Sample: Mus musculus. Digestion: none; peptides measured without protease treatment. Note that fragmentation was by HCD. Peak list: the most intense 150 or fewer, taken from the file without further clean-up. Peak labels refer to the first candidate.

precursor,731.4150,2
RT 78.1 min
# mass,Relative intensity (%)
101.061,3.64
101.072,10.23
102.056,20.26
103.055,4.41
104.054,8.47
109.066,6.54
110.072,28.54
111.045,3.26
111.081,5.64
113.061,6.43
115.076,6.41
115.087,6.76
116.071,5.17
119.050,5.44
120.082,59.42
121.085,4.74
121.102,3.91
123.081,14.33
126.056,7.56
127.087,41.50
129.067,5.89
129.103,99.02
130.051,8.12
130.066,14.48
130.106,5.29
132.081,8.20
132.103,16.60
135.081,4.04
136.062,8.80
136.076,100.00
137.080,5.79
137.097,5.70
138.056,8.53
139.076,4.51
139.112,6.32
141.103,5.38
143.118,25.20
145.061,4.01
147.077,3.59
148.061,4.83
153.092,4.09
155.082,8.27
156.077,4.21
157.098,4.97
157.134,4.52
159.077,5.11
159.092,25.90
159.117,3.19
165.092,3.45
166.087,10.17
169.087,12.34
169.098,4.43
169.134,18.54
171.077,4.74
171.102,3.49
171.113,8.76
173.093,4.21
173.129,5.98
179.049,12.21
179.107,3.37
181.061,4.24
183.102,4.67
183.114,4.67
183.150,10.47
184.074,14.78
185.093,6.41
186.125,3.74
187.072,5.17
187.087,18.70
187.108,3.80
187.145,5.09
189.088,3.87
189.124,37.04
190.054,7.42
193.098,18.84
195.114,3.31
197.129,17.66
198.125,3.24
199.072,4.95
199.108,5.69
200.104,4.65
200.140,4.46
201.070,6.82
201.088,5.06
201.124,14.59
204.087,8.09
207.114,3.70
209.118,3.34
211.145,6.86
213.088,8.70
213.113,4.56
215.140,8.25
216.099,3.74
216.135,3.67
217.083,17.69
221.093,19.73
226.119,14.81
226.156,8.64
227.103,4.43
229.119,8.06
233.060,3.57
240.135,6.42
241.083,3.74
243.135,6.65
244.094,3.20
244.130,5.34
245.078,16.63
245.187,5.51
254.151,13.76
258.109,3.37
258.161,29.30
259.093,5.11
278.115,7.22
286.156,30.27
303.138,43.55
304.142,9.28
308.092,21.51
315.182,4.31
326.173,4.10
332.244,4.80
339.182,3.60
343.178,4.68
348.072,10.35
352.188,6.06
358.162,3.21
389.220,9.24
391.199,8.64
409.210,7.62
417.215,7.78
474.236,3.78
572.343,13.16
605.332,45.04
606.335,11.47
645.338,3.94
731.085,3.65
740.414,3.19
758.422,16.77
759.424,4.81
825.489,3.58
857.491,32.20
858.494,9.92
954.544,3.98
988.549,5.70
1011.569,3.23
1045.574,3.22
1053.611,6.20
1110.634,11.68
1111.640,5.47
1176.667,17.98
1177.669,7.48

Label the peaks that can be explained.
y1 at 132.103, immonium Y at 136.076, immonium Y 13C at 137.080, immonium W at 159.092, y2-H2O at 171.113, y2 at 189.124, int PVG at 254.151, a2 at 258.161, int GYG at 278.115, b2 at 286.156, a3 at 315.182, b3 at 343.178, y3 at 352.188, y4-H2O at 391.199, y4 at 409.210, int PVGY at 417.215, int PVGYG at 474.236, y6 at 605.332, y6 13C at 606.335, b6 at 645.338, b7-H2O at 740.414, b7 at 758.422, b7 13C at 759.424, b8 at 857.491, b8 13C at 858.494, b9 at 954.544, b10 at 1053.611, b11 at 1110.634, b11 13C at 1111.640, y12 at 1176.667, y12 13C at 1177.669

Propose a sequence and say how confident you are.
VWGSSKLVPVGYGI
How sure: 99%

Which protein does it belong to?
Elongation factor 1-beta (Eef1b, O70251), residues 171 to 184; the same sequence is also encoded elsewhere (other genes: 1).